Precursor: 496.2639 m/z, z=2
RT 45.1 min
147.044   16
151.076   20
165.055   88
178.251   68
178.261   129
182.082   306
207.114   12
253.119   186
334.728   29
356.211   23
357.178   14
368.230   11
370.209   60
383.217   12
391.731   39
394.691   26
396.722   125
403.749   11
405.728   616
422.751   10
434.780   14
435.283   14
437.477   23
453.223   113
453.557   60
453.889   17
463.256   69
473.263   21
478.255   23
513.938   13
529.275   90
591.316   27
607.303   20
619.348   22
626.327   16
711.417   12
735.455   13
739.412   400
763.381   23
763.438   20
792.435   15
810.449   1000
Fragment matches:
| m/z | ion |
|---|---|
| 810.449 | b8 |
| 405.728 | b8++ |
| 739.412 | b7 |
| 182.082 | y1 |
| 253.119 | y2 |
| 396.722 | b8-H2O++ |
| 529.275 | b5 |
| 463.256 | y4 |
| 370.209 | b7++ |
| 626.327 | b6 |
| 792.435 | b8-H2O |
| 711.417 | a7 |
Best candidate: RIGSDPLAY
Certainty: 99%
Mods: none; Chemical formula: C44H70N12O14; Monoisotopic mass: 990.5134 Da; Precursor mass error: -0.2 ppm; Intensity explained: 76%; Backbone bonds with an ion: 4 of 8; Order taken from the database: R1-D5

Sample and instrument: Organism(s): Homo sapiens. Experimental condition: material: brain tumor tissue; clinical group: medulloblastoma; extract: HLA class I immunoprecipitation (W6/32). A protease was not used on the sample before the peptides were measured. Precursors were fragmented using CID; instrument: Orbitrap Fusion Lumos.